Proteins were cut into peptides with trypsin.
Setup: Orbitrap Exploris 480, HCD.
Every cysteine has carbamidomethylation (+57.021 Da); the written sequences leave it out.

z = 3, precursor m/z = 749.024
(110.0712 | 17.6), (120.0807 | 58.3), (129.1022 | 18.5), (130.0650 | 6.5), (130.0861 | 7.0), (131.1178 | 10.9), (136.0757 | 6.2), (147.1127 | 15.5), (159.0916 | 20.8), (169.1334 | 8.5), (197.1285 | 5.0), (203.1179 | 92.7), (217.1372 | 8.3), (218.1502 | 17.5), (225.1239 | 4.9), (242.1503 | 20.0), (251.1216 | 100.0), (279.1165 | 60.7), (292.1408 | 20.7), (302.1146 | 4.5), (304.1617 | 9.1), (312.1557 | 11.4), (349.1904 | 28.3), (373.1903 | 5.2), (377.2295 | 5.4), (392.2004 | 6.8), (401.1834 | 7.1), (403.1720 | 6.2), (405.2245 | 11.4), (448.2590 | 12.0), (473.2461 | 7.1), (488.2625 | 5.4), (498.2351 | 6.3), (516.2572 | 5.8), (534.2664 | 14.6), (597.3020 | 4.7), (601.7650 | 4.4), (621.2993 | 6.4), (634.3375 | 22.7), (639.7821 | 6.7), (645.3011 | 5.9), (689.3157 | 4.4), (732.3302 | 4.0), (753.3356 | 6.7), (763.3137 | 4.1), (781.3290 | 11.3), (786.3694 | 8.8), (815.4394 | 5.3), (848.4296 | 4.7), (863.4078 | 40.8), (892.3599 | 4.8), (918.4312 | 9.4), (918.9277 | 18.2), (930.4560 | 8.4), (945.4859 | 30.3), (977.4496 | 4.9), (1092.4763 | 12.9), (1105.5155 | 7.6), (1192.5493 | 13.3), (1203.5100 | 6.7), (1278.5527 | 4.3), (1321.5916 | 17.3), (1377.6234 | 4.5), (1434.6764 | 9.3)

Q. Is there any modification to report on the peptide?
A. Negative.

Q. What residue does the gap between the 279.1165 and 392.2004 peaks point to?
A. The two peaks differ by 113.0839; this matches leucine or isoleucine (L/I), residue mass 113.0841.

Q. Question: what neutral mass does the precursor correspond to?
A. Mass (neutral) 2244.050 Da, computed as (m/z − 1.00728) × 3.

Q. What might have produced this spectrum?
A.
* FMIQPGHIESCPVDWVMAK, very high

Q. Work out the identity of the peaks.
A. {"a2": 251.1216, "b2": 279.1165, "imm F": 120.0807, "y15 2+": 863.4078, "y8": 945.4859, "y3": 349.1904, "y5": 634.3375, "imm W": 159.0916, "internal PGH": 292.1408, "internal IQ": 242.1503, "y1-H2O": 129.1022, "y16-NH3 2+": 918.9277, "imm H": 110.0712, "y2": 218.1502, "y11": 1321.5916, "y1": 147.1127, "internal PGHIE": 534.2664, "y10": 1192.5493, "y4": 448.2590, "internal PVD": 312.1557, "internal PGHI": 405.2245, "y16-H2O 2+": 918.4312, "y12": 1434.6764, "y13 2+": 786.3694, "internal PV-CO": 169.1334, "y9": 1105.5155, "internal VDW": 401.1834, "y8 2+": 473.2461, "y1-NH3": 130.0861, "b3": 392.2004, "internal PGHIES": 621.2993, "internal PVDW": 498.2351, "internal MIQ": 373.1903, "internal PV": 197.1285, "internal PVDWV": 597.3020, "y7": 848.4296, "internal DW": 302.1146}

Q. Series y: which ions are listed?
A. y1, y2, y3, y4, y5, y7, y8, y9, y10, y11, y12, y13 and y15.